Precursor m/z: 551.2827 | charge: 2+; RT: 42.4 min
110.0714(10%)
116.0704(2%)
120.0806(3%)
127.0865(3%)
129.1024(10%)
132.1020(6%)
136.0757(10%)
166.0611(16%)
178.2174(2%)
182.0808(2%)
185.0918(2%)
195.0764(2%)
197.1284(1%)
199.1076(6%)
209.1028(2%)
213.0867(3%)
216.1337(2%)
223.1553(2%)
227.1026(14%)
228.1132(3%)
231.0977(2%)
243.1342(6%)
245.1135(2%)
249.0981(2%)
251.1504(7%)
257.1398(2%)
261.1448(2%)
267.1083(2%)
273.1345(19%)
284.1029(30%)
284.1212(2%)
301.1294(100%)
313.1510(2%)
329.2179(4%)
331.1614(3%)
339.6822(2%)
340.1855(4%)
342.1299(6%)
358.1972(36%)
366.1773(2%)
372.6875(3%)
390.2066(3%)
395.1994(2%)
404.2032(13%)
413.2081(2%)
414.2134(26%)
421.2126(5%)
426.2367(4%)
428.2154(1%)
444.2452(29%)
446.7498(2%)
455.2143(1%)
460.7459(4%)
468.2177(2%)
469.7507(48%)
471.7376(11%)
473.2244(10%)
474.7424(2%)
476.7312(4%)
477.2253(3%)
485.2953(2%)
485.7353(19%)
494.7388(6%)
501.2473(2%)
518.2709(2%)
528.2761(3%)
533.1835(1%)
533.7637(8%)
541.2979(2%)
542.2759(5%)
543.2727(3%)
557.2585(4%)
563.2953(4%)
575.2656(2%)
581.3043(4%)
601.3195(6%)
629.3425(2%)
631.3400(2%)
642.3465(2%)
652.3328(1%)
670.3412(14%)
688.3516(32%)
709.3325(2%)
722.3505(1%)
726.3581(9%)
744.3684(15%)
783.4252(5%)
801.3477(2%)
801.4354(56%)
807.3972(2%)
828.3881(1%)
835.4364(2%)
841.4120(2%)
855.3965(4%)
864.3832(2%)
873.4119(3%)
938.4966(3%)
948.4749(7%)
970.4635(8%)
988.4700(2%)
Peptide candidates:
1. YHLSKDPEI: 99%
Mass error: +0.6 ppm
What each peak is: imm H at 110.0714; y1 at 132.1020; imm Y at 136.0757; int. DP-CO at 185.0918; int. PE-CO at 199.1076; int. DP at 213.0867; int. SK at 216.1337; int. HL-CO at 223.1553; int. PE at 227.1026; y2-H2O at 243.1342; int. HL at 251.1504; y2 at 261.1448; a2 at 273.1345; b2 at 301.1294; int. SKD-H2O at 313.1510; int. LSK at 329.2179; int. SKD at 331.1614; y3-H2O at 340.1855; int. DPE at 342.1299; y3 at 358.1972; b6++ at 372.6875; b3 at 414.2134; b7++ at 421.2126; int. SKDP at 428.2154; int. LSKD at 444.2452; y4-H2O at 455.2143; y8-H2O++ at 460.7459; y8++ at 469.7507; y4 at 473.2244; b8-H2O++ at 476.7312; b8-NH3++ at 477.2253; b8++ at 485.7353; b4 at 501.2473; p-H2O++ at 542.2759; y5 at 601.3195; b5 at 629.3425; y6-H2O at 670.3412; y6 at 688.3516; b6-H2O at 726.3581; b6 at 744.3684; y7-H2O at 783.4252; y7 at 801.4354; y8 at 938.4966; b8 at 970.4635

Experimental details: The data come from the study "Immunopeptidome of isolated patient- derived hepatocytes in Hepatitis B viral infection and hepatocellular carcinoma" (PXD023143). Sample origin: Homo sapiens. Conditions of this sample: extract: HLA-I bound peptides (immunoprecipitation). Protease treatment was omitted before the peptides were measured. Data were collected with HCD fragmentation on Orbitrap Fusion Lumos.